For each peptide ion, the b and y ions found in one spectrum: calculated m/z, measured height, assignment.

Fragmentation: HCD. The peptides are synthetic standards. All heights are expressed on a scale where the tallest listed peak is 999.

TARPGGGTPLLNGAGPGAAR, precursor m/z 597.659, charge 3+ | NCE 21
> 236.137 20 y5 2+
> 328.677 10 y8 2+
> 385.699 20 y9 2+
> 398.209 30 b9 2+
> 442.241 20 y10 2+
> 454.751 70 b10 2+
> 471.267 40 y5
> 511.293 120 b11 2+
> 528.289 100 y6
> 547.309 30 y12 2+
> 568.315 40 b12 2+
> 596.825 60 b13 2+
> 597.310 999 b7
> 599.326 40 y7
> 632.344 50 b14 2+
> 656.347 60 y8
> 660.855 20 b15 2+
> 698.358 60 b8
> 770.390 80 y9
> 883.474 20 y10
> 908.495 80 b10
> 1021.579 30 b11

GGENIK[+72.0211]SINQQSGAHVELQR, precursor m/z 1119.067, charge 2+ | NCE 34
> 175.119 303 y1
> 244.093 301 b3
> 303.178 181 y2
> 358.136 240 b4
> 416.262 294 y3
> 471.220 326 b5
> 545.304 335 y4
> 644.373 304 y5
> 671.336 149 b6
> 781.432 426 y6
> 909.490 261 y8
> 996.522 508 y9
> 997.524 158 y17 2+
> 1124.581 211 y10
> 1252.639 331 y11
> 1366.682 999 y12
> 1479.766 300 y13
> 1566.798 915 y14
> 1766.914 409 y15

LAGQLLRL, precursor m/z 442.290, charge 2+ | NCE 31
> 132.102 20 y1
> 185.128 230 b2
> 242.150 30 b3
> 288.203 70 y2
> 370.208 30 b4
> 401.287 150 y3
> 514.371 240 y4
> 642.430 90 y5
> 699.451 999 y6
> 770.488 619 y7

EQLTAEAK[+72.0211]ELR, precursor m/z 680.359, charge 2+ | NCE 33
> 175.119 254 y1
> 258.108 445 b2
> 288.203 159 y2
> 371.193 77 b3
> 417.246 116 y3
> 617.362 171 y4
> 688.399 524 y5
> 817.441 602 y6
> 888.479 769 y7
> 989.526 999 y8
> 1102.610 657 y9

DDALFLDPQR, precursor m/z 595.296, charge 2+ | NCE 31
> 175.119 90 y1
> 231.061 390 b2
> 302.098 999 b3
> 388.208 20 y6 2+
> 400.230 929 y3
> 415.182 220 b4
> 515.257 280 y4
> 562.251 70 b5
> 628.341 500 y5
> 775.410 899 y6
> 888.494 170 y7
> 959.531 40 y8

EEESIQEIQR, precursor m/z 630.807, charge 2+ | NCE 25
> 175.119 160 y1
> 259.092 210 b2
> 303.178 280 y2
> 337.185 30 y5 2+
> 388.135 70 b3
> 393.727 40 y6 2+
> 416.262 230 y3
> 437.243 20 y7 2+
> 475.167 50 b4
> 501.764 40 y8 2+
> 545.304 460 y4
> 588.251 30 b5
> 673.363 999 y5
> 716.310 10 b6
> 786.447 210 y6
> 845.352 20 b7
> 873.479 300 y7
> 1002.521 220 y8

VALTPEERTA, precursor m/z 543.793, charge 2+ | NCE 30
> 171.113 280 b2
> 284.197 180 b3
> 351.674 380 y6 2+
> 385.245 140 b4
> 402.198 70 y7 2+
> 476.246 50 y4
> 605.289 20 y5
> 702.342 999 y6
> 803.389 300 y7
> 916.473 180 y8
> 987.511 80 y9

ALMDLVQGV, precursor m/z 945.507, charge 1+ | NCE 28
> 118.086 30 y1
> 185.128 140 b2
> 303.166 270 y3
> 316.169 50 b3
> 402.235 150 y4
> 431.196 749 b4
> 515.319 40 y5
> 544.280 999 b5
> 630.346 20 y6
> 643.348 659 b6
> 761.386 20 y7
> 771.407 170 b7
> 828.428 100 b8

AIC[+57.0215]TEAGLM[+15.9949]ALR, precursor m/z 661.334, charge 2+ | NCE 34
> 175.119 740 y1
> 185.128 376 b2
> 288.203 169 y2
> 359.240 215 y3
> 446.207 38 b4
> 489.258 22 y9 2+
> 506.276 213 y4
> 619.360 131 y5
> 676.381 840 y6
> 747.418 999 y7
> 876.461 707 y8
> 977.508 782 y9